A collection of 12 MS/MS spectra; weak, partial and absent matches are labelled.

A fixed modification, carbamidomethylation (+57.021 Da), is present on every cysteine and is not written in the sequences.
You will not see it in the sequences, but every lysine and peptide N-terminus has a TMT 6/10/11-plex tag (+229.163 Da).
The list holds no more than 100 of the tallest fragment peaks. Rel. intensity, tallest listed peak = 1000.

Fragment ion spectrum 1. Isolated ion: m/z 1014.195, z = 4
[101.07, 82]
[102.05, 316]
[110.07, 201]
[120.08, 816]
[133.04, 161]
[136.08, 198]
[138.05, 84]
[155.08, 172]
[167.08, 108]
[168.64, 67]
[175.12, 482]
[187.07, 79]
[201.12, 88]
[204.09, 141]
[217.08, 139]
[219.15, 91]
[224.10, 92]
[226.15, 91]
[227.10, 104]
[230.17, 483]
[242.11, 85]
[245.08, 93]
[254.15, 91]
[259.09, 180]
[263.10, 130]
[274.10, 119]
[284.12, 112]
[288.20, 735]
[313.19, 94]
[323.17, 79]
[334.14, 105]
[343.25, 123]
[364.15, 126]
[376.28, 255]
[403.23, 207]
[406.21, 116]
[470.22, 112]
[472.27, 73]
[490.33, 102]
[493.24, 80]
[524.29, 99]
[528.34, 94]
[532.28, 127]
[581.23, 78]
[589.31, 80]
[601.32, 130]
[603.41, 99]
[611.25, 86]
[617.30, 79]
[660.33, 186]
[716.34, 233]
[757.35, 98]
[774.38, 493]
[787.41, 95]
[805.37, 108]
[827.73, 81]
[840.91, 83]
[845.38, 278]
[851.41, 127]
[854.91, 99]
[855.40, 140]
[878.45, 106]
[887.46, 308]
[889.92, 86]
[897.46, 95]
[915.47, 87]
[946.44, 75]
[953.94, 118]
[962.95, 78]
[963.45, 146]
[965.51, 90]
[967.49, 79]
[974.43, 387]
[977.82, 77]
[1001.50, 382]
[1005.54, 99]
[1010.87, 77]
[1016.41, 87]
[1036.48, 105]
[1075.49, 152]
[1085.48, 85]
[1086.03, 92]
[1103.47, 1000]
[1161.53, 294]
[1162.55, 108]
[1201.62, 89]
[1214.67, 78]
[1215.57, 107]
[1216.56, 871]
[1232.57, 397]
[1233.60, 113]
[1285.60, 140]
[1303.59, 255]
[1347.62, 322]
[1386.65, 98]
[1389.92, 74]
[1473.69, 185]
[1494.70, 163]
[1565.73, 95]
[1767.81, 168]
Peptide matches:
1) NQEDEEEISTS(+79.97)PGVSEFVSDAFDACNLNQEDLR, moderate, 70%
2) NQEDEEEISTSPGVSEFVS(+79.97)DAFDACNLNQEDLR, very weak, 15%
3) NQEDEEEISTSPGVS(+79.97)EFVSDAFDACNLNQEDLR, very weak, 10%
The site of the modification is ambiguous.
Assignments (first sequence):
ion	m/z
Imm-Q	101.07
Imm-E	102.05
Imm-F	120.08
Imm-C(cam)	133.04
internal-PG	155.08
y(1)	175.12
internal-DA	187.07
internal-IS	201.12
internal-SE	217.08
cleaved tag	230.17
internal-ED	245.08
internal-PGV	254.15
internal-EE	259.09
internal-FD	263.10
internal-SDA	274.10
y(2)	288.20
internal-DAF	334.14
internal-SEF	364.15
y(3)	403.23
internal-PGVSE	470.22
b(2)	472.27
y(4)	532.28
b(3)	601.32
internal-PGVSEF	617.30
y(5)	660.33
b(4)	716.34
y(6)-NH3	757.35
y(6)	774.38
b(5)	845.38
y(7)	887.46
b(6)	974.43
y(8)	1001.50
b(7)	1103.47
y(9)	1161.53
b(8)	1216.56
y(10)	1232.57
b(9)	1303.59

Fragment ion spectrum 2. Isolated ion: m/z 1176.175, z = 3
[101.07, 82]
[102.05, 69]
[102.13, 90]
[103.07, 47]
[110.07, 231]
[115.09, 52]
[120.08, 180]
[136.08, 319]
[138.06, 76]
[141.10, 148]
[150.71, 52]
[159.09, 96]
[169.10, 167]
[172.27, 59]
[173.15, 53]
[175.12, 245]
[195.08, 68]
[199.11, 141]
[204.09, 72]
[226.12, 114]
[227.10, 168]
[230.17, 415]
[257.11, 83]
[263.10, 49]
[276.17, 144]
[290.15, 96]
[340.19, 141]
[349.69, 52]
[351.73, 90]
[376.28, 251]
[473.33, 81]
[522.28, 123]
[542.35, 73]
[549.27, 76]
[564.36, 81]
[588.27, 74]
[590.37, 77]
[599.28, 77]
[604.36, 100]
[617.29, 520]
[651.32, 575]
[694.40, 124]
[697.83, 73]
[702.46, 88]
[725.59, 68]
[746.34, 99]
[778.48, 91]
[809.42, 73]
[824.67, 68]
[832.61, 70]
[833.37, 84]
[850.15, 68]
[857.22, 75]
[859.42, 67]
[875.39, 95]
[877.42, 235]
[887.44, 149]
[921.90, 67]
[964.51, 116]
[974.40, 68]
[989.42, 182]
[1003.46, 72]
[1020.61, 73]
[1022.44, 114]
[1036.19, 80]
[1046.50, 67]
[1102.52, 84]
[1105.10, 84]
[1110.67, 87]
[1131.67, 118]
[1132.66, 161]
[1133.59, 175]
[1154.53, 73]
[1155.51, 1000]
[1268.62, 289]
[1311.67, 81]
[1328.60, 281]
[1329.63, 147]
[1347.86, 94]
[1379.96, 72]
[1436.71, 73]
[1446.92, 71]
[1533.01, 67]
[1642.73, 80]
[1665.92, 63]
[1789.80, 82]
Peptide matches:
1) YEEPEYDIPAFGFDS(+79.97)EPELNEEPTEDR, strong, 90%
Explained intensity: 42%
Backbone bonds with an ion: 12 of 26
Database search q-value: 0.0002
Order not fixed by the main ion series: Y1-E2, P4-E5, Y6-D7, I8-E16, P17-E18, P23-E25
Assignments:
ion	m/z
Imm-F	120.08
Imm-Y	136.08
y(1)	175.12
cleaved tag	230.17
y(2)	290.15
internal-PEL	340.19
b(2)	522.28
y(5)-H2O	599.28
y(5)	617.29
b(3)	651.32
y(6)	746.34
b(5)-H2O	859.42
y(7)	875.39
b(5)	877.42
y(8)	989.42
y(9)	1102.52
b(7)	1155.51
y(11)	1328.60

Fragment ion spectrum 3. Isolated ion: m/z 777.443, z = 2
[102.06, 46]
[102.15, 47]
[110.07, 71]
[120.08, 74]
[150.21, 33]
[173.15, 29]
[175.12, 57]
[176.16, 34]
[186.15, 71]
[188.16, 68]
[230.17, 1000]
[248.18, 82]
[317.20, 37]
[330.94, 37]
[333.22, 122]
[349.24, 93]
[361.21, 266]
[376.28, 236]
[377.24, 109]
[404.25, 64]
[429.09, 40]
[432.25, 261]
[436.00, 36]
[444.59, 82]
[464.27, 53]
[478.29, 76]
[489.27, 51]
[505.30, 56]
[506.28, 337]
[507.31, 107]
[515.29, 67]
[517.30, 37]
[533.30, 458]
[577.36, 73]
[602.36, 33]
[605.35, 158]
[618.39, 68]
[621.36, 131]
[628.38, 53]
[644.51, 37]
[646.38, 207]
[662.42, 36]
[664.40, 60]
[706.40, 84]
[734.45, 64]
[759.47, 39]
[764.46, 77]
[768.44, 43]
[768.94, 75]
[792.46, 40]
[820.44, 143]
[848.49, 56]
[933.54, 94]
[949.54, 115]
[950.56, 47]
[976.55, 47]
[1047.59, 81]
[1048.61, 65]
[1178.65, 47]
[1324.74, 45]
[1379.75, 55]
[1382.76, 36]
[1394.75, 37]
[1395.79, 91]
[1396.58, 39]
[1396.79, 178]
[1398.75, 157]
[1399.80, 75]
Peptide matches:
1) FEVTNLNMK, very strong, 99%
Explained intensity: 45%
Backbone bonds with an ion: 8 of 8
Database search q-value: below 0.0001
Order not fixed by the main ion series: none
Assignments:
ion	m/z
Imm-F	120.08
cleaved tag	230.17
a(1)	349.24
y(1)	376.28
b(1)	377.24
a(2)	478.29
b(2)	506.28
y(2)	507.31
a(3)	577.36
b(3)	605.35
y(3)	621.36
b(4)	706.40
y(4)	734.45
prec-H2O++	768.44
prec-NH3++	768.94
b(5)	820.44
y(5)	848.49
b(6)	933.54
y(6)	949.54
y(7)	1048.61

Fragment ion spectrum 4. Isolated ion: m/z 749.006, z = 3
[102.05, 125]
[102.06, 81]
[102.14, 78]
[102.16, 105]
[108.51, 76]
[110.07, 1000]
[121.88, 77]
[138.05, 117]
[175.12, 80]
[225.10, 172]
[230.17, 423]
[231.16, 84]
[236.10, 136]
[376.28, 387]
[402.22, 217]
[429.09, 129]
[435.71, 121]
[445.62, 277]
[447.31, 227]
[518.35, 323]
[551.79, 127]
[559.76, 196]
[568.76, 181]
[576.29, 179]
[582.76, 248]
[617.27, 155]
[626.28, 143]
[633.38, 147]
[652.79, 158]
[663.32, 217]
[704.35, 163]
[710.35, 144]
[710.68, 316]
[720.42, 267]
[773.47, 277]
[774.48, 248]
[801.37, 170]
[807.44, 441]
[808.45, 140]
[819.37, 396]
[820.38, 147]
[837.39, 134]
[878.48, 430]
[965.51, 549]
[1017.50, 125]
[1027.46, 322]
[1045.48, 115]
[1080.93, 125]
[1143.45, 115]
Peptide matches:
1) GDSSSSS(+79.97)PEHSASSDAAK, moderate, 65%
2) GDSSSS(+79.97)SPEHSASSDAAK, very weak, 30%
The site of the modification is ambiguous.
Assignments (first sequence):
ion	m/z
Imm-E	102.05
Imm-H	110.07
internal-HS	225.10
cleaved tag	230.17
y(1)	376.28
b(2)	402.22
y(2)	447.31
y(3)	518.35
y(9)++	551.79
b(4)	576.29
y(4)	633.38
b(5)	663.32
y(5)	720.42
y(6)	807.44
b(7)-H3PO4	819.37
y(7)	878.48
y(8)	965.51
b(9)-H3PO4	1045.48
b(9)	1143.45

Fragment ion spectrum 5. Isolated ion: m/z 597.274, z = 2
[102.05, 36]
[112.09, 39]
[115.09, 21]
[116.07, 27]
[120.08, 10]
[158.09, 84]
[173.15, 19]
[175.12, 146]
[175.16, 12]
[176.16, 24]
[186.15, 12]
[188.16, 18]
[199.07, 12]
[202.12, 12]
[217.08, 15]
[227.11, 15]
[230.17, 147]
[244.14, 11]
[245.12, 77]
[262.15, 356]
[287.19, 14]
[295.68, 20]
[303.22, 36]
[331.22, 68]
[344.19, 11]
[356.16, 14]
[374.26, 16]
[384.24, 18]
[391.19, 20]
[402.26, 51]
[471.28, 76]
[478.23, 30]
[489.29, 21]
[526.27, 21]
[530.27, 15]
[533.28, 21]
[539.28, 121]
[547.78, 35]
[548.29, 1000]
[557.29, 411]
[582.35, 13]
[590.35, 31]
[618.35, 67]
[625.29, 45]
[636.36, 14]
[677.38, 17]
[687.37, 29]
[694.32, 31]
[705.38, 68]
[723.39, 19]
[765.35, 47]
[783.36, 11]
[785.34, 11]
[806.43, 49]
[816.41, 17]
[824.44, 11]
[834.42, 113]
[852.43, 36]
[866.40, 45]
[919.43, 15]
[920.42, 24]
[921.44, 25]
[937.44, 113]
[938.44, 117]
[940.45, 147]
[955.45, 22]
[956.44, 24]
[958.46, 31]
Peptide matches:
1) TAS(+79.97)FSESR, very strong, 98%
Explained intensity: 61%
Backbone bonds with an ion: 7 of 7
Order not fixed by the main ion series: none
Assignments:
ion	m/z
Imm-E	102.05
Imm-R-NH3	112.09
Imm-F	120.08
y(1)-NH3	158.09
y(1)	175.12
internal-SE-H2O	199.07
internal-SE	217.08
cleaved tag	230.17
y(2)-H2O	244.14
y(2)-NH3	245.12
y(2)	262.15
a(1)	303.22
b(1)	331.22
a(2)	374.26
b(2)-H2O	384.24
y(3)	391.19
b(2)	402.26
b(3)-H3PO4	471.28
y(4)	478.23
prec-H3PO4++	548.29
b(4)-H3PO4	618.35
y(5)	625.29
y(6)-H3PO4	694.32
b(5)-H3PO4	705.38
y(7)-H3PO4	765.35
b(5)-H2O	785.34
b(6)-H3PO4	834.42

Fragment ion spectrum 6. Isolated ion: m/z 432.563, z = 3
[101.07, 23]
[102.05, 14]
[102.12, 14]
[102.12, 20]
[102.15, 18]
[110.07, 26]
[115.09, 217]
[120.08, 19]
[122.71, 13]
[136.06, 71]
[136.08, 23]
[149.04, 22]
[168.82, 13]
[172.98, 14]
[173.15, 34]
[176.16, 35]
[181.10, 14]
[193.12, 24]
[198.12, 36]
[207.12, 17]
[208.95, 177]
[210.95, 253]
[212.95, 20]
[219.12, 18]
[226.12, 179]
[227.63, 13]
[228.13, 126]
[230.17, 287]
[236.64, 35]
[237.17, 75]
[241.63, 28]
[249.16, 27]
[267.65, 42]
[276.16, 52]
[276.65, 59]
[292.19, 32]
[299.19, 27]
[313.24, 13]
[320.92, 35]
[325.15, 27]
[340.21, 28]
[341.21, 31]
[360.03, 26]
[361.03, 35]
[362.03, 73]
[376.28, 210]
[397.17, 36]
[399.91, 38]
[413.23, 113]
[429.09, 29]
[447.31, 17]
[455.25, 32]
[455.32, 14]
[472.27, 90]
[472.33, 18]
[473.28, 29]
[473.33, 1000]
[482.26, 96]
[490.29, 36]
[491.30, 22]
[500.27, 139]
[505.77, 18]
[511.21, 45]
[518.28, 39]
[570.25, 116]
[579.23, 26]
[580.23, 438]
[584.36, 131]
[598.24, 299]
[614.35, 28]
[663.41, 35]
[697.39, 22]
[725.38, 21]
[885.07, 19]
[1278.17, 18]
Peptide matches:
1) S(+79.97)NSPQPK, very strong, 99%
Explained intensity: 58%
Backbone bonds with an ion: 5 of 6
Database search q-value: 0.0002
Order not fixed by the main ion series: P4-Q5
Assignments:
ion	m/z
Imm-Q	101.07
internal-PQ-CO	198.12
internal-PQ	226.12
cleaved tag	230.17
y(2)++	237.17
y(4)-NH3++	341.21
y(1)	376.28
b(1)	397.17
prec-H3PO4+++	399.91
b(2)-H3PO4	413.23
y(2)-H2O	455.32
y(2)	473.33
b(3)-H3PO4	500.27
b(2)	511.21
a(3)	570.25
b(3)-H2O	580.23
y(3)-NH3	584.36
b(3)	598.24
b(5)-H3PO4	725.38

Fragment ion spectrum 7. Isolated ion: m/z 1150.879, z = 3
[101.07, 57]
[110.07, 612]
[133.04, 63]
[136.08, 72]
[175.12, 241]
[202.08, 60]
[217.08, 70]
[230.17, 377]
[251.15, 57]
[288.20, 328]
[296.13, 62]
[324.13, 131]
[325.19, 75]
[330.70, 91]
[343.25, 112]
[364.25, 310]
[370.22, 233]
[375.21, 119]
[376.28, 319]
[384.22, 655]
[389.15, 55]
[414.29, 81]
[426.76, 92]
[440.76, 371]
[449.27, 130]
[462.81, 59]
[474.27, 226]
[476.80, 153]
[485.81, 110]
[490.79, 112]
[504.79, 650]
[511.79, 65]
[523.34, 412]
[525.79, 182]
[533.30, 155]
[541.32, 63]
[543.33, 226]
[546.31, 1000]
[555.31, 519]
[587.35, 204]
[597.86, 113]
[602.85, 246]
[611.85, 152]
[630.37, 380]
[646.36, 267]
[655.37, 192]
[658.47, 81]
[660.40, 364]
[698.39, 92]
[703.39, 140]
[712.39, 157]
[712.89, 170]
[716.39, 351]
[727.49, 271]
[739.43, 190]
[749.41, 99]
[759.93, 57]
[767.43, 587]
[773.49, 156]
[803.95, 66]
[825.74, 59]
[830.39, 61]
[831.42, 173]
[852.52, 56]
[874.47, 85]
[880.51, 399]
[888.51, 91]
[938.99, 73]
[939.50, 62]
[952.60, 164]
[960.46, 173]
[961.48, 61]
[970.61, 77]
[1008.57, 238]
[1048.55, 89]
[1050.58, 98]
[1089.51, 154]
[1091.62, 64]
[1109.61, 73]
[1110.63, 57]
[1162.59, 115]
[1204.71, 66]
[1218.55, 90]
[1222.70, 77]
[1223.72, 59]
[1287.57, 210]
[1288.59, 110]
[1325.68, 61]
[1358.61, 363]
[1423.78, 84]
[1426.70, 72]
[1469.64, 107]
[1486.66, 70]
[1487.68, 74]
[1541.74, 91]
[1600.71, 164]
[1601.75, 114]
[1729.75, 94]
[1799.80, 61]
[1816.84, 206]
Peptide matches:
1) IAESHLQTISNLSENQAS(+79.97)EEEDELGELR, very strong, 99%
Explained intensity: 65%
Backbone bonds with an ion: 20 of 27
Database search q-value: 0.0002
Order not fixed by the main ion series: L12-S18, G25-E26
Assignments:
ion	m/z
Imm-Q	101.07
Imm-H	110.07
y(1)	175.12
internal-SN	202.08
internal-ES	217.08
cleaved tag	230.17
internal-HL	251.15
y(2)	288.20
b(1)	343.25
b(5)-H2O++	375.21
b(5)++	384.22
b(2)	414.29
b(6)++	440.76
y(4)	474.27
b(7)++	504.79
b(3)	543.33
b(8)-H2O++	546.31
b(8)++	555.31
y(5)	587.35
b(9)-H2O++	602.85
b(9)++	611.85
b(4)	630.37
b(10)-H2O++	646.36
b(10)++	655.37
y(6)-H2O	698.39
b(11)-H2O++	703.39
b(11)++	712.39
b(11)++ 13C	712.89
y(6)	716.39
a(5)	739.43
b(5)-H2O	749.41
b(12)-H2O++	759.93
b(5)	767.43
y(7)	831.42
b(6)	880.51
y(8)	960.46
b(7)	1008.57
y(9)	1089.51
b(8)	1109.61
y(10)	1218.55
b(9)	1222.70
y(11)-H3PO4	1287.57
y(12)-H3PO4	1358.61
b(11)	1423.78
y(13)-H3PO4	1486.66
y(14)-H3PO4	1600.71
y(15)-H3PO4	1729.75

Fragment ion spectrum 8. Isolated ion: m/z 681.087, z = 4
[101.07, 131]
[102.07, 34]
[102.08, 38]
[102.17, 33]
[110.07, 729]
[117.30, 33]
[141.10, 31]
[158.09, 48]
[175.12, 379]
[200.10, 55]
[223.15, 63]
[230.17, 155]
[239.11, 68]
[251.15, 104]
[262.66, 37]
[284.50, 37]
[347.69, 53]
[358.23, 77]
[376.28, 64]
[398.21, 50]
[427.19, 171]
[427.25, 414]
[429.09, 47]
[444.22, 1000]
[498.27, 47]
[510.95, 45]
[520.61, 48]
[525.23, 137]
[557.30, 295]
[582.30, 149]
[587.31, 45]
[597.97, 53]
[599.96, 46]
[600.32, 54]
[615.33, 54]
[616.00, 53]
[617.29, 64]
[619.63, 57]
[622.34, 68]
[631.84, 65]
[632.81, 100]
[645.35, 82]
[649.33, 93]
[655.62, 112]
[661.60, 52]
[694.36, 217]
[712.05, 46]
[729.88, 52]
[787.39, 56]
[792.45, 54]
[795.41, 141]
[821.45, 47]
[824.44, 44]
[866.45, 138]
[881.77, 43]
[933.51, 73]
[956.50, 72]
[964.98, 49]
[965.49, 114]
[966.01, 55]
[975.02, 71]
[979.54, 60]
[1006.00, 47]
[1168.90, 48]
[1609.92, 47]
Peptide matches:
1) QS(+79.97)PALQHRPM(+15.99)GQAQATHIPGDR, strong, 90%
Explained intensity: 65%
Backbone bonds with an ion: 8 of 21
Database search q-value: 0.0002
Order not fixed by the main ion series: P3-Q14, P19-D21
Assignments:
ion	m/z
Imm-Q	101.07
Imm-H	110.07
y(1)-NH3	158.09
y(1)	175.12
internal-QA	200.10
internal-HI-CO	223.15
cleaved tag	230.17
internal-TH	239.11
internal-HI	251.15
y(6)++	347.69
b(1)	358.23
y(7)++	398.21
y(4)-NH3	427.19
b(2)-H3PO4	427.25
y(4)	444.22
b(2)	525.23
y(5)	557.30
y(6)	694.36
y(7)	795.41
y(8)	866.45
b(16)-H3PO4++	965.49
y(18)-H2O++	1006.00

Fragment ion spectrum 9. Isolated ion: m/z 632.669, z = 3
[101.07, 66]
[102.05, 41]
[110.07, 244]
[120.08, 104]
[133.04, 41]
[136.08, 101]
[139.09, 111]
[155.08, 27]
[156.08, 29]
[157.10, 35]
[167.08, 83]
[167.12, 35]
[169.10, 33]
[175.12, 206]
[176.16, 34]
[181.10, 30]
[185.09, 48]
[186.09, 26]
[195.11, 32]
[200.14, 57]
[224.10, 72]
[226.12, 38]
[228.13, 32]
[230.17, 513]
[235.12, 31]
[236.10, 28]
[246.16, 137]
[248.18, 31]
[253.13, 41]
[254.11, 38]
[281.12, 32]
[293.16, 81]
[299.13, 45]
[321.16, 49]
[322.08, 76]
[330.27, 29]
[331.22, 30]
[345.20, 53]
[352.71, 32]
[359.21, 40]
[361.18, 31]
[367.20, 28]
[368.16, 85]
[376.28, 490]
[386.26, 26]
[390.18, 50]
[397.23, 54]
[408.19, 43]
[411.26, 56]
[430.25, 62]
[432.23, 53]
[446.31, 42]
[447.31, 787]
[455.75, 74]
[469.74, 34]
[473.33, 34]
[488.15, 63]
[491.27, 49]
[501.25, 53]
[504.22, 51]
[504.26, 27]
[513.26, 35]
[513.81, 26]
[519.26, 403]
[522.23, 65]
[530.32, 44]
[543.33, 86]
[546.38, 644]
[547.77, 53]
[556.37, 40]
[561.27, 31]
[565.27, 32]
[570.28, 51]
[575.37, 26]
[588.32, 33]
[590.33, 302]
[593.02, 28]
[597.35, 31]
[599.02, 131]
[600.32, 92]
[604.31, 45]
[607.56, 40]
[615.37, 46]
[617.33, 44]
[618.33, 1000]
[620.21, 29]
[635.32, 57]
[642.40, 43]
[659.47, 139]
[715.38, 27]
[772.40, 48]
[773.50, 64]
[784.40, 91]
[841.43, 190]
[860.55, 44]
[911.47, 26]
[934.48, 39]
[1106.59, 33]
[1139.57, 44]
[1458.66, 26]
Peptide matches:
1) DSSVPGS(+79.97)PSNIVAK, very strong, 99%
Explained intensity: 59%
Backbone bonds with an ion: 12 of 13
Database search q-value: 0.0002
Order not fixed by the main ion series: S7-P8
Assignments:
ion	m/z
internal-PG	155.08
internal-PS-CO	157.10
internal-PS-H2O	167.08
internal-PS	185.09
internal-NI-CO	200.14
internal-NI	228.13
cleaved tag	230.17
internal-PSN-H2O	281.12
internal-PSN	299.13
internal-PGS(+79.97)	322.08
b(1)	345.20
y(1)	376.28
b(2)	432.23
y(2)	447.31
a(3)	491.27
b(3)-H2O	501.25
y(8)-H3PO4++	513.81
b(3)	519.26
y(3)	546.38
a(4)	590.33
b(4)-H2O	600.32
b(4)	618.33
internal-PGS(+79.97)PSN	620.21
y(4)	659.47
b(5)	715.38
b(6)	772.40
y(5)	773.50
b(7)-H3PO4	841.43
y(6)	860.55
y(8)-H2O	1106.59

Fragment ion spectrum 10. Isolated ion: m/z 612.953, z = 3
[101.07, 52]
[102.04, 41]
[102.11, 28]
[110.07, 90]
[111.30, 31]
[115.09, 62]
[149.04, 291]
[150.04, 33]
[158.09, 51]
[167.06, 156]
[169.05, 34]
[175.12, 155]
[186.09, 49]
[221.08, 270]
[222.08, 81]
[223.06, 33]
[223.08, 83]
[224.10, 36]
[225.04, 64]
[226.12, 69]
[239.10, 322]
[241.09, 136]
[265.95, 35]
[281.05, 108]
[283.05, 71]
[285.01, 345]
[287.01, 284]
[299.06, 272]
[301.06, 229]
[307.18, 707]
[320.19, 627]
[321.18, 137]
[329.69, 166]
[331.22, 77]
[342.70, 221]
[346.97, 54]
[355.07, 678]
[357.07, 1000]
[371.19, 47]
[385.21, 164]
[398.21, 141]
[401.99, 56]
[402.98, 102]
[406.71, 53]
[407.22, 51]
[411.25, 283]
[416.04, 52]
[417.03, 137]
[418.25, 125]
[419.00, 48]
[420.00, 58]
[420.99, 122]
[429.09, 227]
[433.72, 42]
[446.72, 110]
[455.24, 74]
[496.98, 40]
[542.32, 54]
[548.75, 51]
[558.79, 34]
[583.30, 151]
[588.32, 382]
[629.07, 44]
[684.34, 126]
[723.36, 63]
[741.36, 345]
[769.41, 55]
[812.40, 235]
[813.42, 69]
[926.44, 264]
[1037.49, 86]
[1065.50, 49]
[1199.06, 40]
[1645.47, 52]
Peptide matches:
1) TSTS(+79.97)PQNAGTGDHVR, strong, 85%
2) TST(+79.97)SPQNAGTGDHVR, very weak, 15%
The site of the modification is ambiguous.
Explained intensity: 22%
Backbone bonds with an ion: 9 of 14
Order not fixed by the main ion series: T3-Q6, G11-D12, H13-V14
Assignments (first sequence):
ion	m/z
Imm-Q	101.07
Imm-H	110.07
y(1)-NH3	158.09
y(1)	175.12
b(1)	331.22
y(7)++	371.19
y(8)++	406.71
y(3)	411.25
b(2)	418.25
y(5)	583.30
b(4)-H3PO4	588.32
y(6)	684.34
y(7)	741.36
y(8)	812.40
y(9)	926.44

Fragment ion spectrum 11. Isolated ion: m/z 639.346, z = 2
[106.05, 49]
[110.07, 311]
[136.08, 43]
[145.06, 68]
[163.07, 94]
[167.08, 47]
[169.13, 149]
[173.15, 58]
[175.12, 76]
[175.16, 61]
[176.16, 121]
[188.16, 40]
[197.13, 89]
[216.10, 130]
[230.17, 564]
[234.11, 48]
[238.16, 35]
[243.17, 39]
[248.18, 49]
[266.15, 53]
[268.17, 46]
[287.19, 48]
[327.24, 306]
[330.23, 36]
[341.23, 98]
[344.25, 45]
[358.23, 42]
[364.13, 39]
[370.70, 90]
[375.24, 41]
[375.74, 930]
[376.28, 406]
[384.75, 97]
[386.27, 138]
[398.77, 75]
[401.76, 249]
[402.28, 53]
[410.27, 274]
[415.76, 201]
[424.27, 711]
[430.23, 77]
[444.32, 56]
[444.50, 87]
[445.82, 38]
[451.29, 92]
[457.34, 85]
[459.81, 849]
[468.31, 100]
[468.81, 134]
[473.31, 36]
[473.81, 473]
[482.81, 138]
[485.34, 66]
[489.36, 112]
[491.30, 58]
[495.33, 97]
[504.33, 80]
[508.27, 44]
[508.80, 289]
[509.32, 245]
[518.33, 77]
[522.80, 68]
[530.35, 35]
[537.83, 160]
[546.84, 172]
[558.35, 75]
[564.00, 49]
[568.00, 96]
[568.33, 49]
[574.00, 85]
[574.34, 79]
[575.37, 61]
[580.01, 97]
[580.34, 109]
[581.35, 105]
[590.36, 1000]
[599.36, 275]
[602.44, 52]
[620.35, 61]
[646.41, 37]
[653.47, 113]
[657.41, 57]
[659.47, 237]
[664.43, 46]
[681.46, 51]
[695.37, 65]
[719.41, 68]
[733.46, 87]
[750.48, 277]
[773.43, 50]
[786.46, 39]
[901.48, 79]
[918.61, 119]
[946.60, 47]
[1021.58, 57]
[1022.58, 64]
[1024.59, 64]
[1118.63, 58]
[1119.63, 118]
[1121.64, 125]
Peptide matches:
1) RVPVS(+79.97)PVAGS, very strong, 99%
Explained intensity: 41%
Backbone bonds with an ion: 7 of 9
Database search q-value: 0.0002
Order not fixed by the main ion series: P3-V4, P6-V7
Assignments:
ion	m/z
y(1)	106.05
y(2)-H2O	145.06
y(2)	163.07
y(3)-H2O	216.10
cleaved tag	230.17
y(3)	234.11
internal-PVA	268.17
internal-PVS(+79.97)	364.13
b(5)-H3PO4++	375.74
b(1)	386.27
b(6)-H3PO4++	424.27
y(5)	430.23
a(2)	457.34
b(2)-NH3	468.31
b(7)-H3PO4++	473.81
b(2)	485.34
b(8)-H3PO4++	509.32
b(7)++	522.80
b(9)-H3PO4++	537.83
prec-H3PO4++	590.36
a(4)	653.47
b(4)-NH3	664.43
b(4)	681.46
y(8)-H3PO4	695.37
b(5)-H3PO4	750.48
b(7)-H3PO4	946.60

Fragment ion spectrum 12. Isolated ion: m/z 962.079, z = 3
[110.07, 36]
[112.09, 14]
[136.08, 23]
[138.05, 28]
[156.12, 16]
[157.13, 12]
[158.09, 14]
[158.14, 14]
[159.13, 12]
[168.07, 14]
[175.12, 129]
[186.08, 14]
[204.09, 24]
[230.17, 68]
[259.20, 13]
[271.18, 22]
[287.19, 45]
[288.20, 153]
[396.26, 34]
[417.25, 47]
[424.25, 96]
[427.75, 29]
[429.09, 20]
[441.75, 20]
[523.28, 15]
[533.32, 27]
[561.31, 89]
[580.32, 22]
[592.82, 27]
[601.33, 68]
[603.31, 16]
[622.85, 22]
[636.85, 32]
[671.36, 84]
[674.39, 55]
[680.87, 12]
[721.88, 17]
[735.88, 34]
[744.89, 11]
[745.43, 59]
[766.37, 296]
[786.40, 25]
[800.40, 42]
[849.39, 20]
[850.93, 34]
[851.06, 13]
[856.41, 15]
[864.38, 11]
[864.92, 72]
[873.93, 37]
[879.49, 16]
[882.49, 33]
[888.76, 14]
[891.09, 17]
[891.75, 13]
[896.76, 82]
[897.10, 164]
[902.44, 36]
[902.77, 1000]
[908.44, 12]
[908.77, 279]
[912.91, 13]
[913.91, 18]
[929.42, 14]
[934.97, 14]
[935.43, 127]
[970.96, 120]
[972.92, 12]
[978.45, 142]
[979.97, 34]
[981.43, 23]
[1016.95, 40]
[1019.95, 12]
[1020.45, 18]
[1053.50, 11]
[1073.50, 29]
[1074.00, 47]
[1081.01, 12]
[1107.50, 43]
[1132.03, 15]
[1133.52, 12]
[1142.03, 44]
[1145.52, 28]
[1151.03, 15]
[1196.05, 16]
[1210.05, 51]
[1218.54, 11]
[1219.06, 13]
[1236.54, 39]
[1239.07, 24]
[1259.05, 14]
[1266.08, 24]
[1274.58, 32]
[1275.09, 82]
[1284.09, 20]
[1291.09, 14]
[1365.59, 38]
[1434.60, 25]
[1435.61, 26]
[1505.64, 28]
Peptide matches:
1) GHHLAHYRAS(+79.97)EEEPDY(+79.97)GEELR, moderate, 75%
2) GHHLAHY(+79.97)RAS(+79.97)EEEPDYGEELR, very weak, 25%
The site of the modification is ambiguous.
Assignments (first sequence):
ion	m/z
Imm-H	110.07
Imm-R-NH3	112.09
Imm-Y	136.08
y(1)-NH3	158.09
y(1)	175.12
cleaved tag	230.17
a(1)	259.20
y(2)-NH3	271.18
b(1)	287.19
y(2)	288.20
a(2)	396.26
y(3)	417.25
b(2)	424.25
b(6)++	441.75
b(7)++	523.28
a(3)	533.32
b(3)	561.31
b(8)-NH3++	592.82
b(8)++	601.33
y(5)	603.31
b(9)++	636.85
b(10)-H3PO4++	671.36
b(4)	674.39
b(11)-H3PO4++	735.88
b(5)	745.43
b(12)-H3PO4++	800.40
b(12)++	849.39
b(13)-H3PO4++	864.92
b(6)	882.49
b(13)++	913.91
prec-H3PO4+++	929.42
b(15)-H3PO4++	970.96
b(15)++	1019.95
b(15)++ 13C	1020.45

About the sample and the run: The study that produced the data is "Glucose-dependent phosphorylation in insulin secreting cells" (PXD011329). Sample origin: Rattus norvegicus. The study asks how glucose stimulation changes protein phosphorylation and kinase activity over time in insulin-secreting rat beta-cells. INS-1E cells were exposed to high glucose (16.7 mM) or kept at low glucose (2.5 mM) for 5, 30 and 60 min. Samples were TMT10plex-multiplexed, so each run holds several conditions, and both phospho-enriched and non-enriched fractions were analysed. Protease: trypsin. MS instrument: LTQ Orbitrap Elite.